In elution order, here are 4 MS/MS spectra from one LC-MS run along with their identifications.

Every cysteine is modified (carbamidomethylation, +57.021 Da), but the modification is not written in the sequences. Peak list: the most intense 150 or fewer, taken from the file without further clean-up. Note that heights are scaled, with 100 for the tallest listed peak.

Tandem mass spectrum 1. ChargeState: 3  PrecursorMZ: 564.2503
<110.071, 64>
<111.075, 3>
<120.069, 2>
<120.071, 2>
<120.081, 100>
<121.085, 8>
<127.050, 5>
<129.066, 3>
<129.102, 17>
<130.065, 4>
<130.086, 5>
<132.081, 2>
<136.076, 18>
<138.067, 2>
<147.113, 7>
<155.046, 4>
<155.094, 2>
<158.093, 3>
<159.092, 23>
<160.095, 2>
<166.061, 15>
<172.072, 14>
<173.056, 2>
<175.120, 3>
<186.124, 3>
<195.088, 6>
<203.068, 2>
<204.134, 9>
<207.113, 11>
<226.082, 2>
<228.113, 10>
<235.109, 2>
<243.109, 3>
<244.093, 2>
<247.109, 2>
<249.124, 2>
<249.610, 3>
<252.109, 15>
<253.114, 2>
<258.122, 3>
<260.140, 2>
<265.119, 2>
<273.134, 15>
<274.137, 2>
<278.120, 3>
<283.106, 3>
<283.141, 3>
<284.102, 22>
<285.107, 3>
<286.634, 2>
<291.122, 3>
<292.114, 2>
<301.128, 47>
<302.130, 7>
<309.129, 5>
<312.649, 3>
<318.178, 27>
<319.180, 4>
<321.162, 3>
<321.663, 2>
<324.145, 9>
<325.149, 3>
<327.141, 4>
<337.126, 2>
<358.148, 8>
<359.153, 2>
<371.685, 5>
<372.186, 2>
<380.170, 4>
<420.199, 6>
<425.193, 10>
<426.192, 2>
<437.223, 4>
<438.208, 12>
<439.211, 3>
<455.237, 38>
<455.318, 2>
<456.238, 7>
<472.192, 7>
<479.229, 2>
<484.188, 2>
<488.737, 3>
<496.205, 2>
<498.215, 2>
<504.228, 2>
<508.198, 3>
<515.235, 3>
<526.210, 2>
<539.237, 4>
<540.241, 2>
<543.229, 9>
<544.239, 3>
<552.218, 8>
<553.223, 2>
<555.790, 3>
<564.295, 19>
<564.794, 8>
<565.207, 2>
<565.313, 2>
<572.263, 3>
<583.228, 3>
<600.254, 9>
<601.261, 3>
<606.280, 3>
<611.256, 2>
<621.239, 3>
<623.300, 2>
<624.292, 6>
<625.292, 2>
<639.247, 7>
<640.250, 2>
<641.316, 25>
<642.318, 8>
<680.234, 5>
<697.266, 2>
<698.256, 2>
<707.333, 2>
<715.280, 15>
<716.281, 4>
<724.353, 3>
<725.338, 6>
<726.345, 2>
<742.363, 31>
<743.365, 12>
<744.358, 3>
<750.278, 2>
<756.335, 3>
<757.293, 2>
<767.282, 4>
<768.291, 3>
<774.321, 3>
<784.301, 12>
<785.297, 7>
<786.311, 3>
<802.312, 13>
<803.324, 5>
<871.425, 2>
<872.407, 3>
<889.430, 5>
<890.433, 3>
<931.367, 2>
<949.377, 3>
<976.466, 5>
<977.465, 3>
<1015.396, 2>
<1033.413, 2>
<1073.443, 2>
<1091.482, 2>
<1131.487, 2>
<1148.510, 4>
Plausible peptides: {"YHGNAGDSFTWHNGK": "99%"}
Modified residues: none; Monoisotopic mass: 1689.7284 Da; Bonds covered: 13 of 14
Identified fragments: y1+ +K at 147.113, y2+ +G at 204.134, y3+ +N at 318.178, y4+ +H at 455.237, y5+ +W at 641.316, y5++ at 321.162, y6+ +T at 742.363, y6++ at 371.685, y7+ +F at 889.430, y8+ +S at 976.466, y8++ at 488.737, y9+ +D at 1091.482, y10+ +G at 1148.510, b2+ +YH at 301.128, b3+ +G at 358.148, b4+ +N at 472.192, b5+ +A at 543.229, b6+ +G at 600.254, b7+ +D at 715.280, b8+ +S at 802.312, b9+ +F at 949.377, y1-H2O+ at 129.102, y1-NH3+ at 130.086, y2-H2O+ at 186.124, y4-H2O+ at 437.223, y4-NH3+ at 438.208, y5-NH3+ at 624.292, y5-NH3++ at 312.649, y6-H2O+ at 724.353, y6-NH3+ at 725.338, y7-H2O+ at 871.425, y7-NH3+ at 872.407, y10-NH3+ at 1131.487, b5-NH3+ at 526.210, b6-NH3+ at 583.228, b6-NH3++ at 292.114, b7-H2O+ at 697.266, b7-NH3+ at 698.256, b8-H2O+ at 784.301, b9-H2O+ at 931.367, b10-NH3+ at 1033.413, a2+ at 273.134, a5+ at 515.235, a8+ at 774.321, internal AG at 129.066, internal GN at 172.072, internal GD at 173.056, internal HG at 195.088, internal DS at 203.068, internal SF-CO at 207.113, internal SF at 235.109, internal GNA at 243.109, internal AGD at 244.093, internal FT at 249.124, internal HN at 252.109, internal HGN at 309.129, internal WH at 324.145, internal HGNA at 380.170, internal TWH at 425.193, internal TWHN at 539.237, internal FTWH at 572.263, H immonium at 110.071, F immonium at 120.081, Y immonium at 136.076, W immonium at 159.092, H immonium isotope at 111.075, F immonium isotope at 121.085, W immonium isotope at 160.095, internal HN isotope at 253.114, a2+ isotope at 274.137, b2+ isotope at 302.130, y3+ isotope at 319.180, y5++ isotope at 321.663, internal WH isotope at 325.149, b3+ isotope at 359.153, y6++ isotope at 372.186, internal TWH isotope at 426.192, y4-NH3+ isotope at 439.211, y4+ isotope at 456.238, internal TWHN isotope at 540.241, b6+ isotope at 601.261, y5-NH3+ isotope at 625.292, y5+ isotope at 642.318, b7+ isotope at 716.281, y6-NH3+ isotope at 726.345, y6+ isotope at 743.365, y7+ isotope at 890.433, y8+ isotope at 977.465

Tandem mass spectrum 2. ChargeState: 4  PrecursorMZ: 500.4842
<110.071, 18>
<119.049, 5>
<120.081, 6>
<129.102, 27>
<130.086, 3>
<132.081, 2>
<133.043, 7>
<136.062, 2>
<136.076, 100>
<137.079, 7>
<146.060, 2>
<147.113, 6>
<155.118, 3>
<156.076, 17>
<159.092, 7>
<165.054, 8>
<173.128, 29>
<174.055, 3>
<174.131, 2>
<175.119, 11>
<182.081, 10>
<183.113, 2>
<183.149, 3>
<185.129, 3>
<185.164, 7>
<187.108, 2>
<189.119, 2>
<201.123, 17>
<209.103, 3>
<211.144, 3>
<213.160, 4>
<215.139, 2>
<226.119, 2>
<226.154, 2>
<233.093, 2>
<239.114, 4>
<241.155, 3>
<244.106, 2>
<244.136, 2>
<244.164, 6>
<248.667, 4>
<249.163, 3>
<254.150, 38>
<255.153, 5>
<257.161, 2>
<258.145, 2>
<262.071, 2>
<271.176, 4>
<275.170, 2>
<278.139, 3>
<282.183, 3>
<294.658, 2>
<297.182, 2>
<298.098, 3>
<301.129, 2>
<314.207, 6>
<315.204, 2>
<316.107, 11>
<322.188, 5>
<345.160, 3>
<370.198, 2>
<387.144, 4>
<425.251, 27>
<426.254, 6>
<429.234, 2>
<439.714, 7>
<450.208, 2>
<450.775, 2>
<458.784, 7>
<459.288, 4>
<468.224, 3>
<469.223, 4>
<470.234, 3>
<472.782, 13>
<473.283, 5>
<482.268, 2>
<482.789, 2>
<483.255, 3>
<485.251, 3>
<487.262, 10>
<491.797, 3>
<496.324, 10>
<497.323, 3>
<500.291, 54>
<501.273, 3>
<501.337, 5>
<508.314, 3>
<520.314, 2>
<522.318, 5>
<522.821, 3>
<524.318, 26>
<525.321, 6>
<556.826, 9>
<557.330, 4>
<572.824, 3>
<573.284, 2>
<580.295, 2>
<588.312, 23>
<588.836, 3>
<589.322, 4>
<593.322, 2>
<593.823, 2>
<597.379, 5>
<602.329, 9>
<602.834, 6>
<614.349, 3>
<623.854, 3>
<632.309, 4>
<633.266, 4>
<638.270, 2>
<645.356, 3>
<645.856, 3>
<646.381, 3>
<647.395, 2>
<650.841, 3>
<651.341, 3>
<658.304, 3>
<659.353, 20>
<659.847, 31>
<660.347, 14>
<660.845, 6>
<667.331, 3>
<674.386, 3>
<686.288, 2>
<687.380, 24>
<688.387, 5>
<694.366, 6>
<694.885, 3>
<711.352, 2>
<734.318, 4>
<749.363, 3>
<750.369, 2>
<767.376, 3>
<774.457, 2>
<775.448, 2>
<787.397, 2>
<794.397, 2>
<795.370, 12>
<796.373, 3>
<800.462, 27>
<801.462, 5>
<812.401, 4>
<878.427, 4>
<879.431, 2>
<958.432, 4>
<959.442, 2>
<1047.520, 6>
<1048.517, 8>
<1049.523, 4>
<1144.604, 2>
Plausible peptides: {"AHLM[+15.9949]SQPLAYHTPDCNK": "99%"}
Modified residues: oxidation on M4; Monoisotopic mass: 1997.9088 Da; Bonds covered: 7 of 16
Identified fragments: y1+ +K at 147.113, y5+ at 633.266, y6+ +T at 734.318, y11++ at 658.304, b2+ +AH at 209.103, b3+ +L at 322.188, b4+ +M[+15.9949] at 469.223, y1-H2O+ at 129.102, y1-NH3+ at 130.086, H immonium at 110.071, C(cam) immonium at 133.043, Y immonium at 136.076, Y immonium isotope at 137.079

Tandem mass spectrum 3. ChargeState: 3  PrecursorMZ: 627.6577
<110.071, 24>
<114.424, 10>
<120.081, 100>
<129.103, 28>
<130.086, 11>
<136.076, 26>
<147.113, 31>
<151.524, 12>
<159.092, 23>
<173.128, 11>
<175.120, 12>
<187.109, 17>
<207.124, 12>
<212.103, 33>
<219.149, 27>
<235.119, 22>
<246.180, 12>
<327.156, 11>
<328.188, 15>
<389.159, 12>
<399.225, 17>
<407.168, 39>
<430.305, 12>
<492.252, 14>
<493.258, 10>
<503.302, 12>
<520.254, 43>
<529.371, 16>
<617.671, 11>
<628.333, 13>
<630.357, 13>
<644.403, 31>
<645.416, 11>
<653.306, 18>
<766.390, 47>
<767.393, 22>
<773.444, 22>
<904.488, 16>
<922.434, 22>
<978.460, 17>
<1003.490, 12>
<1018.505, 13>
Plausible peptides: {"FVPHGDIPNMEDVLAVK": "99%"}
Modified residues: none; Monoisotopic mass: 1879.9502 Da; Bonds covered: 9 of 16
Identified fragments: y1+ +K at 147.113, y2+ +V at 246.180, y4+ +LA at 430.305, y5+ +V at 529.371, y6+ +D at 644.403, y7+ +E at 773.444, y8+ +M at 904.488, b6+ at 653.306, b6++ at 327.156, b7+ +I at 766.390, y1-H2O+ at 129.103, y1-NH3+ at 130.086, a2+ at 219.149, internal PH-CO at 207.124, internal PN at 212.103, internal PH at 235.119, internal DVL at 328.188, internal DVLA at 399.225, internal PHGD at 407.168, internal PHGDI at 520.254, H immonium at 110.071, F immonium at 120.081, b7+ isotope at 767.393

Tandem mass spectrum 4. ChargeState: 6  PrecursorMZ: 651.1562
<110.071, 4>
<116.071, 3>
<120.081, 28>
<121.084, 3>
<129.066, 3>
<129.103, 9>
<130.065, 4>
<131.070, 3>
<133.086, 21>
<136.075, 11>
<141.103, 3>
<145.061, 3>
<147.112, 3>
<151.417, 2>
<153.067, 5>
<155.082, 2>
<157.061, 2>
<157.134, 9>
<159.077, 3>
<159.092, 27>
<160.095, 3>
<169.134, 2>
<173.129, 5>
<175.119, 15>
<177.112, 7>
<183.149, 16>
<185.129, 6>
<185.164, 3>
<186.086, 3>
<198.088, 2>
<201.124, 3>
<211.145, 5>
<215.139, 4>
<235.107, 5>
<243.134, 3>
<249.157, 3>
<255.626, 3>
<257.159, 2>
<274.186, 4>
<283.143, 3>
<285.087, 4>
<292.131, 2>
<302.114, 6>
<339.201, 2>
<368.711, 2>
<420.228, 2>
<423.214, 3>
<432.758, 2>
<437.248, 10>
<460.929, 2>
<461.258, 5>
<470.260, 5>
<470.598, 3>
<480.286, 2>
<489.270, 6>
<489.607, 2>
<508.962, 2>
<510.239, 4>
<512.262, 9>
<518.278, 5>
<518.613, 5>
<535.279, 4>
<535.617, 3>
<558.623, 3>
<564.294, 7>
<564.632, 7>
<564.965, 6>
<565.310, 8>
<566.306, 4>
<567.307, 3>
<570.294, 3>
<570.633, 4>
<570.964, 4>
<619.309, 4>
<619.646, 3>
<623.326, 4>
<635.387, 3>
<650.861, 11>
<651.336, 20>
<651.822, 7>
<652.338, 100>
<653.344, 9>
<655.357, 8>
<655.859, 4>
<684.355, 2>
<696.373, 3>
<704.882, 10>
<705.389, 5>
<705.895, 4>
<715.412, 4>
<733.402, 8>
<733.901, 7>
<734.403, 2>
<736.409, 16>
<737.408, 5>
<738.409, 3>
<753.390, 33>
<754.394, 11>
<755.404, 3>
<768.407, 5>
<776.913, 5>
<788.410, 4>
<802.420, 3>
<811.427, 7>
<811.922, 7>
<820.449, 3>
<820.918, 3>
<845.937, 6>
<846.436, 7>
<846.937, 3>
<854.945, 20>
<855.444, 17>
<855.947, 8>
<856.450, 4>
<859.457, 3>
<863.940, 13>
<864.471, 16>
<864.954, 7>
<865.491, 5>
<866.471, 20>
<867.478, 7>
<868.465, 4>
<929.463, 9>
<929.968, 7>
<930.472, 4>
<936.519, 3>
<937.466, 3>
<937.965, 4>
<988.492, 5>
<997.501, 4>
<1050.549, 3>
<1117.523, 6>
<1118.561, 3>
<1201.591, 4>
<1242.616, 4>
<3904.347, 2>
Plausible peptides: {"REHSLIKPYQGVGSSSM[+15.9949]PLWDFQGSTMLTSQYVR": "90%", "REHSLIKPYQGVGSSSMPLWDFQGSTM[+15.9949]LTSQYVR": "5%"}
Modified residues: oxidation on M17; Monoisotopic mass: 3900.8927 Da; Bonds covered: 19 of 33
Identified fragments under the best match: y1+ +R at 175.119, y2+ +V at 274.186, y3+ +Y at 437.248, y4+ +Q at 565.310, y6+ +TS at 753.390, y7+ +L at 866.471, y8+ +M at 997.501, y11+ +GST at 1242.616, b3+ +REH at 423.214, b4+ +S at 510.239, b4++ at 255.626, b5+ +L at 623.326, b6+ +I at 736.409, b6++ at 368.711, b7++ +K at 432.758, b11++ at 655.357, b12++ +V at 704.882, b12+++ at 470.260, b13++ +G at 733.402, b13+++ at 489.270, b14++ +S at 776.913, b14+++ at 518.278, b16++ +SS at 863.940, b17++ +M[+15.9949] at 937.466, y2-NH3+ at 257.159, y3-NH3+ at 420.228, b12-NH3++ at 696.373, b14-NH3++ at 768.407, b15-H2O++ at 811.427, b16-H2O++ at 854.945, internal GS at 145.061, internal SL-CO at 173.129, internal PL-CO at 183.149, internal QG at 186.086, internal SL at 201.124, internal PL at 211.145, internal LT at 215.139, internal YQ at 292.131, internal WD at 302.114, H immonium at 110.071, F immonium at 120.081, Y immonium at 136.075, W immonium at 159.092, F immonium isotope at 121.084, W immonium isotope at 160.095, b12+++ isotope at 470.598, b13+++ isotope at 489.607, b14+++ isotope at 518.613, b11++ isotope at 655.859, b12++ isotope at 705.389, b12++ 2nd isotope at 705.895, b13++ isotope at 733.901, b13++ 2nd isotope at 734.403, b6+ isotope at 737.408, b6+ 2nd isotope at 738.409, y6+ isotope at 754.394, y6+ 2nd isotope at 755.404, b15-H2O++ isotope at 811.922, b16-H2O++ isotope at 855.444, b16-H2O++ 2nd isotope at 855.947, b16-H2O++ 3rd isotope at 856.450, y7+ isotope at 867.478, b17++ isotope at 937.965

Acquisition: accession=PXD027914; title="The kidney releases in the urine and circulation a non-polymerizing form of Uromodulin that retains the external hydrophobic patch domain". Sampled organism(s): Homo sapiens. Experimental condition: material: urine; method: Orbitrap Exploris 480, FAIMS 3 compensation voltages, 180 min gradient. Enzyme: trypsin. Fragmentation technique: HCD.